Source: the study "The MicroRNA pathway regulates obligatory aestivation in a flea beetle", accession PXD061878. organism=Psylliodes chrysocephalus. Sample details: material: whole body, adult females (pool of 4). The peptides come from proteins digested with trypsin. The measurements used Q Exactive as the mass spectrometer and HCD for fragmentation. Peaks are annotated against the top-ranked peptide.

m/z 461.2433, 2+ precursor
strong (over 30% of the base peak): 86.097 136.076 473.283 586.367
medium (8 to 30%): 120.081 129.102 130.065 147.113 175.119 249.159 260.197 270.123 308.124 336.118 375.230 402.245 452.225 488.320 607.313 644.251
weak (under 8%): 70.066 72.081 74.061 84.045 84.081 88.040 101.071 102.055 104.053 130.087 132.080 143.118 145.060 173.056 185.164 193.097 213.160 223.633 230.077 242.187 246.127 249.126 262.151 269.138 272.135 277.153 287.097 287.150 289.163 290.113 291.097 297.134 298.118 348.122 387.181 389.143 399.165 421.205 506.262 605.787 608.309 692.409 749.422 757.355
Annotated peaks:
  86.097 imm L/I
  88.040 a1
  120.081 imm F
  175.119 y1
  230.077 b2
  262.151 y2
  287.097 b3
  375.230 y3
  488.320 y4
  692.409 y6
Interpretation: DNGFIISR (90%)
Calculated monoisotopic mass: 920.4716 Da; Source protein: Uncharacterized protein (PSYICH_LOCUS4384, A0A9P0CR35); Protein positions: 1168-1175; Precursor neutral mass: 920.472 Da